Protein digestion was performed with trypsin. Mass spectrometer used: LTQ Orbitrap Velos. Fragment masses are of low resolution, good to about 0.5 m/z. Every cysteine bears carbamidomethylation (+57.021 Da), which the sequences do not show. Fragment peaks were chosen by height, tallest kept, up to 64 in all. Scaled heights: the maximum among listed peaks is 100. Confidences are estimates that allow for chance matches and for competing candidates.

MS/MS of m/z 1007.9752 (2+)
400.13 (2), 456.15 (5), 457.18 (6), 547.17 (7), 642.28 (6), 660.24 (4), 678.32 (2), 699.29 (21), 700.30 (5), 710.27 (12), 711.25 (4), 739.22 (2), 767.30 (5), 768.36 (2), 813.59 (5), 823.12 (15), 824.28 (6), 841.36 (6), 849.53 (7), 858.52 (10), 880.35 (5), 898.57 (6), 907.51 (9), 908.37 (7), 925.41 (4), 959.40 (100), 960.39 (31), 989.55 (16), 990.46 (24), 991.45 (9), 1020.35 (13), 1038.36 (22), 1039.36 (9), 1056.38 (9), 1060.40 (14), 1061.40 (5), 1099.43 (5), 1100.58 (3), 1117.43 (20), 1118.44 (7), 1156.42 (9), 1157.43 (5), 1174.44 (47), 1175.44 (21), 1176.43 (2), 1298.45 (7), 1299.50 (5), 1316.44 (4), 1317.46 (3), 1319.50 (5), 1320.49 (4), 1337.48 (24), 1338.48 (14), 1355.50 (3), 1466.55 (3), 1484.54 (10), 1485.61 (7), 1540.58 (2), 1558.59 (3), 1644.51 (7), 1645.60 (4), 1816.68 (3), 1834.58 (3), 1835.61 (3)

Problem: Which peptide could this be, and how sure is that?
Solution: LSVACFYGGTPYGGQFER(+6.02) (0.99)

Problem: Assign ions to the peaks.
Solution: y3 (457.18), y5 (642.28), y6 (699.29), y8 (959.40), y9 (1060.40), y10 (1117.43), y11 (1174.44), y12 (1337.48), y13 (1484.54), y14 (1644.51), y15++ (858.52), b6 (678.32), b7 (841.36), b10 (1056.38), b12 (1316.44), b15 (1558.59), b17 (1834.58), y10-H2O (1099.43), y11-H2O (1156.42), y12-H2O (1319.50), y13-H2O (1466.55), b6-H2O (660.24), b8-H2O (880.35), b10-H2O (1038.36), b12-H2O (1298.45), b13-H2O (1355.50), b15-H2O (1540.58), b17-H2O (1816.68), y14++ or b7-H2O (823.12), y6 isotope (700.30), y8 isotope (960.39), b10-H2O isotope (1039.36), y9 isotope (1061.40), y10-H2O isotope (1100.58), y10 isotope (1118.44), y11 isotope (1175.44), b12 isotope (1317.46), y12 isotope (1338.48), y13 isotope (1485.61), y14 isotope (1645.60), b17 isotope (1835.61)

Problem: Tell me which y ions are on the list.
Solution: y3, y5, y6, y8, y9, y10, y11, y12, y13, y14 and y15.

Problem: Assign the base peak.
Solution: m/z 959.40, ion y8, the last 8 residues (PYGGQFER), charge 1+.